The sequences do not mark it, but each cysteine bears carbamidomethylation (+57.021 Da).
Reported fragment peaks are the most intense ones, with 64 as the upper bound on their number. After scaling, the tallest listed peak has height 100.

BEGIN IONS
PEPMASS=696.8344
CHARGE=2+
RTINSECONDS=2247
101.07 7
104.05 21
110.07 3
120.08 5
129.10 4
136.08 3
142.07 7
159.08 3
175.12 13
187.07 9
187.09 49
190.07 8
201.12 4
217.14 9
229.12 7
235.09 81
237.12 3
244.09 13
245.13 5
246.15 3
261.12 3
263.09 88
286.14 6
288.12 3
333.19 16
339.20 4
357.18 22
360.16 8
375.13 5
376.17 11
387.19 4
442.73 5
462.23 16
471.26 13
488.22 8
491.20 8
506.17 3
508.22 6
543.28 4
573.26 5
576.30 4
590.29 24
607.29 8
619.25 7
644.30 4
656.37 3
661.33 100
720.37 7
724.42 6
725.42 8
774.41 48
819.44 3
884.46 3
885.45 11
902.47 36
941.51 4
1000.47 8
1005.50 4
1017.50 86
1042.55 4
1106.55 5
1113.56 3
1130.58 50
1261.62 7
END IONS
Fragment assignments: 175.12 -> y1 +R, 246.15 -> y2 +A, 333.19 -> y3 +S, 462.23 -> y4 +E, 590.29 -> y5 +Q, 661.33 -> y6 +A, 774.41 -> y7 +I, 902.47 -> y8 +Q, 1017.50 -> y9 +D, 1130.58 -> y10 +I, 1261.62 -> y11 +M, 263.09 -> b2 +MM, 376.17 -> b3 +I, 491.20 -> b4 +D, 619.25 -> b5 +Q, 644.30 -> y6-17, 884.46 -> y8-18, 885.45 -> y8-17, 442.73 -> y8-18^2, 1000.47 -> y9-17, 1113.56 -> y10-17, 235.09 -> a2, 159.08 -> internal-SA, 201.12 -> internal-ID-28, 217.14 -> internal-MI-28, 229.12 -> internal-ID, 244.09 -> internal-DQ, 245.13 -> internal-MI, 288.12 -> internal-ESA, 357.18 -> internal-IDQ, 360.16 -> internal-MID, 488.22 -> internal-MIDQ, 101.07 -> Imm-Q, 104.05 -> Imm-M
Plausible peptides:
1. MMIDQIAQESAR (near certain, 99%)
Precursor mass error: +0.4 ppm
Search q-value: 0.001
Source protein: NADH-quinone oxidoreductase subunit C/D (nuoC, Q7N2I9)
Protein positions: 1-12

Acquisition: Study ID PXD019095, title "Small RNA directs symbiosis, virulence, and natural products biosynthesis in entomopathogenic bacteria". Sampled organism(s): Photorhabdus laumondii. Digestion: trypsin. Instrument: Q Exactive.